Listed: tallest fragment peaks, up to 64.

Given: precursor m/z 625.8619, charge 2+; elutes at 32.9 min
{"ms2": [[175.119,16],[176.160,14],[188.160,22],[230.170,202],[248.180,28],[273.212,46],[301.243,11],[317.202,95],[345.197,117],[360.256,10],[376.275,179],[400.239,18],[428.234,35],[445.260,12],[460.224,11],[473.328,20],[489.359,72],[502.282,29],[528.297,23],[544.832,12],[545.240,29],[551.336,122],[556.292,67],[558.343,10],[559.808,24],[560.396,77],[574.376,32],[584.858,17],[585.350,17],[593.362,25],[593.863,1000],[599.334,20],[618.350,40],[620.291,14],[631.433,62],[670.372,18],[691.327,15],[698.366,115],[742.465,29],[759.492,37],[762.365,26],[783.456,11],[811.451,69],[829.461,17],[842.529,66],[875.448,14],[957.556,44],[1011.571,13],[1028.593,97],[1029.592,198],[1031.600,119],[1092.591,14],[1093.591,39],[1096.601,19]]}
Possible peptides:
- [+229.1629]-DM[+15.9949]QAAIK[+229.1629], probability 99%
Modifications: a TMT 6/10/11-plex tag on the N-terminus, oxidation on M2 and a TMT 6/10/11-plex tag on K7
Precursor mass error: -1.1 ppm
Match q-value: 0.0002
Protein: Phosphoenolpyruvate carboxykinase [GTP] (Pepck2, Q7JXB5)
Location: 138-144
Organism: Drosophila melanogaster
Neutral mass: 1249.709 Da
Residues the ladder does not order: none
Peak annotations: [(593.863, "precursor-CH4SO 2+"), (230.170, "whole tag"), (376.275, "y1"), (345.197, "b1"), (698.366, "b5-CH4SO"), (317.202, "a1"), (560.396, "y3"), (489.359, "y2"), (811.451, "b6-CH4SO"), (556.292, "b3-CH4SO"), (842.529, "y6-CH4SO"), (631.433, "y4"), (759.492, "y5"), (428.234, "b2-CH4SO"), (742.465, "y5-NH3"), (762.365, "b5"), (691.327, "b4"), (875.448, "b6"), (620.291, "b3")]

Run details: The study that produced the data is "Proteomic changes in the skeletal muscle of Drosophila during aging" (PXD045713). Sample: Drosophila melanogaster. Sample conditions: run type: fraction series; strain: w1118; material: thorax (skeletal muscle), male; mixed conditions: age 1 week and 8 weeks; fraction: 10. Protease used: trypsin. These are HCD spectra acquired on Orbitrap Fusion.